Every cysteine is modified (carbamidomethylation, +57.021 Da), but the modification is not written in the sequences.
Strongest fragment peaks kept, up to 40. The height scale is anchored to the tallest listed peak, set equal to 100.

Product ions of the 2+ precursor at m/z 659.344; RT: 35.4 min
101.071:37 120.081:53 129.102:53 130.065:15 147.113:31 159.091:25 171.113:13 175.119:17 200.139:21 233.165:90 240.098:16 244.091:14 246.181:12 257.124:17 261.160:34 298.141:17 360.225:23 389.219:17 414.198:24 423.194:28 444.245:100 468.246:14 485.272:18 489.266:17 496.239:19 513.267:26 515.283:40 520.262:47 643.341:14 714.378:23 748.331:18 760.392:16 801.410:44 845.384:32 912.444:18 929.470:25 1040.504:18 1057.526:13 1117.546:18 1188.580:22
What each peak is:
- y1, 147.113
- y4, 444.245
- y5, 515.283
- y6, 643.341
- y7, 714.378
- y8, 801.410
- y9, 929.470
- y10, 1057.526
- b2, 261.160
- b3, 389.219
- y1-18, 129.102
- y9-17, 912.444
- y10-17, 1040.504
- y10-18^2, 520.262
- a2, 233.165
- QQ internal, 257.124
- PAE internal, 298.141
- imm(Q), 101.071
- imm(F), 120.081
Suggested sequence: FLQQSAQAPAEK
Confidence: 0.99
Runners-up: none
Mods: none
Cleavages seen: 8 of 11
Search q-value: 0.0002

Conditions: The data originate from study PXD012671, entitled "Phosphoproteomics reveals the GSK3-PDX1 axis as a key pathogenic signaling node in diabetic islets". Species in the dataset: Homo sapiens and Mus musculus. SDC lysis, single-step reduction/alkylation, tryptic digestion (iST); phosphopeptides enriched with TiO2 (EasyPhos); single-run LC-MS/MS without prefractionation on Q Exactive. The sample: material: pancreatic islets. Cleaved with trypsin. Instrument: Q Exactive, HCD.